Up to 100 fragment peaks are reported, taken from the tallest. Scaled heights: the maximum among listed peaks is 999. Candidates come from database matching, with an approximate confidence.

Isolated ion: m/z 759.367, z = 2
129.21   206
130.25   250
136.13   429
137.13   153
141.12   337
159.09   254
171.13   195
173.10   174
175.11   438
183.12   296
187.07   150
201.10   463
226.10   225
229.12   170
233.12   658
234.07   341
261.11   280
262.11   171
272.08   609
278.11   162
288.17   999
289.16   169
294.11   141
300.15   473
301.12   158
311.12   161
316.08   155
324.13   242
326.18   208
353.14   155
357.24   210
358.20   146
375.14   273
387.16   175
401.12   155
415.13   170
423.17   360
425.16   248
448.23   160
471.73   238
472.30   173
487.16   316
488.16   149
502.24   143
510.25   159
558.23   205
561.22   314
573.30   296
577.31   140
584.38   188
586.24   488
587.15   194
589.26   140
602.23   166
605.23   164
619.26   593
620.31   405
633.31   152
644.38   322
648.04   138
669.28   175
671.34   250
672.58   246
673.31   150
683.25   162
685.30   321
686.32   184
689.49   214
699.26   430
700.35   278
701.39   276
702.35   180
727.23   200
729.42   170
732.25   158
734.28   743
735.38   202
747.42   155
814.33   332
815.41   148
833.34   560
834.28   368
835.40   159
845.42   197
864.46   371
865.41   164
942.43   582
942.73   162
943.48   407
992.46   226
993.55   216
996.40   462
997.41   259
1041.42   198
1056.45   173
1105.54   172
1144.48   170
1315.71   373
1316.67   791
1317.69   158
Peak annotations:
- 175.11: y1 +R
- 288.17: y2 +I
- 619.26: y5 +SED
- 734.28: y6 +N(deam)
- 833.34: y7 +V
- 996.40: y8 +Y
- 261.11: b2 +FL
- 375.14: b3 +N
- 685.30: b5 +FY
- 602.23: y5-NH3
- 357.24: b3-H2O
- 233.12: a2
- 136.13: immonium Y
- 686.32: b5 isotope
- 735.38: y6 isotope
- 834.28: y7 isotope
- 997.41: y8 isotope
Suggested sequence: FLNFYVN(deam)SEDIR, 95%
PTMs: deamidation on N7
Elemental formula: C70H100N16O22
Matched intensity: 27%
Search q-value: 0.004
Protein match: MoaD family protein (Tery_4349, Q10WN3)
Protein's organism: Trichodesmium erythraeum
Precursor neutral mass: 1516.719 Da
Stretches of unproven order: F1-L2, S8-D10

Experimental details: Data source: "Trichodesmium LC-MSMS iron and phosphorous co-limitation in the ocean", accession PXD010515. In terms of species, the sample is from Trichodesmium erythraeum IMS101. Sample details: strain: IMS101. Protein cleavage by trypsin. The spectra were recorded on Orbitrap Fusion. Fragment m/z values are accurate only to about 0.5.